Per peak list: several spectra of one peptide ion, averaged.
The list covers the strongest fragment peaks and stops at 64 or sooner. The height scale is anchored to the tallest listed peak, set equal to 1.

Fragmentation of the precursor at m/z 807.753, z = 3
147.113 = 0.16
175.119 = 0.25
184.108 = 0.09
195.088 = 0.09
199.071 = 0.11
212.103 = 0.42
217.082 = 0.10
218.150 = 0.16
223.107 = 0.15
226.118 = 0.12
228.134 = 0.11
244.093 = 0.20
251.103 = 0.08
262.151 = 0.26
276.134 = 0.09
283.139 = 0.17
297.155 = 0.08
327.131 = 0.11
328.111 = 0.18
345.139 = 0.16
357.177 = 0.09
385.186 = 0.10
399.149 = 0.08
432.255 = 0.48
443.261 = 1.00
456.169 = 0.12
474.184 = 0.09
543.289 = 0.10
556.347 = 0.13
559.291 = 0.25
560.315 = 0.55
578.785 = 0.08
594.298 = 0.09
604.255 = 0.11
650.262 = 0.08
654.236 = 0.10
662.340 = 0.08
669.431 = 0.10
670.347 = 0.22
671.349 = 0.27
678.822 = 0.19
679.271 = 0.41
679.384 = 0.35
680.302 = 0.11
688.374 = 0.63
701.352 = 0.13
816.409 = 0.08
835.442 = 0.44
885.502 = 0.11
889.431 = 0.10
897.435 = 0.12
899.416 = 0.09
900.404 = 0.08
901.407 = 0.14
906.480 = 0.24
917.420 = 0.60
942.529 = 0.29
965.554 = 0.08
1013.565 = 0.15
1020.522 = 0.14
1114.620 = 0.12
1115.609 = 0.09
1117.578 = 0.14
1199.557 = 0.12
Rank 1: EGM(+15.99)RVLYEKQGTAGSELLPQAK
Chance of being right: 90%
Mods: oxidation on M3 | Chemical formula: C104H173N29O35S | Calculated monoisotopic mass: 2420.2370 Da | Intensity explained: 19% | Cleavages seen: 9 of 21 | Stretches of unproven order: E1-G11, S15-E16, P19-Q20
Annotation: 147.113 y1 | 218.150 y2 | 443.261 y4 | 556.347 y5 | 669.431 y6 | 885.502 y8 | 942.529 y9 | 1013.565 y10 | 1114.620 y11 | 1115.609 y11 iso1

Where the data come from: Biological source: Escherichia coli. Fragmented by HCD.